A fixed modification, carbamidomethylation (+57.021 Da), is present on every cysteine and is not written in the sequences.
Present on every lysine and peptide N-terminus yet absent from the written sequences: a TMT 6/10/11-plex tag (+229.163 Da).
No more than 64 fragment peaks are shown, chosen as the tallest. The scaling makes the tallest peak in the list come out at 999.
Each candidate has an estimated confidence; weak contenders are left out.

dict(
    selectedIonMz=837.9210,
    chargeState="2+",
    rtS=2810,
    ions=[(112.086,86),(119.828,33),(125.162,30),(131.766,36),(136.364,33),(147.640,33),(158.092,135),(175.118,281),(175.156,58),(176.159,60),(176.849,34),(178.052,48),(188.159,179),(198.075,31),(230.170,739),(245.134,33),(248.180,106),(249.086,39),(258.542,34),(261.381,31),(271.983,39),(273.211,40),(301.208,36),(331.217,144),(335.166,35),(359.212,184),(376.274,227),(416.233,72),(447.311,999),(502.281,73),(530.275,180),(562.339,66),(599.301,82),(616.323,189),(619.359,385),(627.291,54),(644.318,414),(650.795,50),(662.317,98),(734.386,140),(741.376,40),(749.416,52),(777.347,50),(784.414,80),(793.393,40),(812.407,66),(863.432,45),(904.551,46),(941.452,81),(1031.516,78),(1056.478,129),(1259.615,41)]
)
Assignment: EGNNPAEN[Deamidated]GDAK (99%)
Mods: deamidation on N8; Formula: C63[13C]8H113N17[15N]2O27; Calculated monoisotopic mass: 1673.8262 Da; Error: +0.7 ppm; Bonds covered: 11 of 11; Protein match: Non-histone chromosomal protein HMG-17 (HMGN2, P05204); Residues: 65-76; Taxon: Homo sapiens; Order not shown by the fragments: none
Annotation: whole tag = 230.17, a1 = 331.22, b1 = 359.21, y1 = 376.27, b2 = 416.23, y2 = 447.31, a3 = 502.28, b3 = 530.28, y3 = 562.34, a4 = 616.32, y4 = 619.36, b4-NH3 = 627.29, b4 = 644.32, y5 = 734.39, b5 = 741.38, a6 = 784.41, b6 = 812.41, y6 = 863.43, b7 = 941.45, y8 = 1031.52, b8 = 1056.48

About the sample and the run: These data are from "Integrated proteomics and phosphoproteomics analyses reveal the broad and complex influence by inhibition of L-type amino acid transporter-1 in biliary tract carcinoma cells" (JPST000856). Sample: Homo sapiens. Sample conditions: strain: KKU-213; material: biliary tract cancer cells; extract: whole proteome. Proteins were digested with trypsin. Acquisition was done on Q Exactive.